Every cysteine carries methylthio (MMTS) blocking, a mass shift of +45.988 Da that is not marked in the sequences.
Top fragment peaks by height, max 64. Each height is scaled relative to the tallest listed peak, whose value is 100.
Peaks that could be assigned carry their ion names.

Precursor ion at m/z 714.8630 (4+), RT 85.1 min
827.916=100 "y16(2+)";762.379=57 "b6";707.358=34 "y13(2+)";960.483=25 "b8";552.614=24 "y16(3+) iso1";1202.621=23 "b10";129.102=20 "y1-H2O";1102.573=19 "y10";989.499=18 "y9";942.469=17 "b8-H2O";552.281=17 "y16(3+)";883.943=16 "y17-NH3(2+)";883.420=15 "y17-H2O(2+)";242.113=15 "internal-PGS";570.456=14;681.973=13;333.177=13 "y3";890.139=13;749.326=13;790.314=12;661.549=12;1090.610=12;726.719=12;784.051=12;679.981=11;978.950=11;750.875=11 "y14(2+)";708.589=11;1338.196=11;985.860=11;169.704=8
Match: TIREFDPTLEPGSPDVIVQKGEDGEK, probability 90%
Mods: none
Formula: C124H198N32O45
Error: +1.4 ppm
Explained intensity: 71%
Backbone bonds with an ion: 8 of 25
Residues whose order the peaks leave open: T1-D6, P7-T8, L9-E10, P11-G12, P14-V16, V18-D23, G24-K26

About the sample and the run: The protease here was trypsin. Fragmentation = HCD.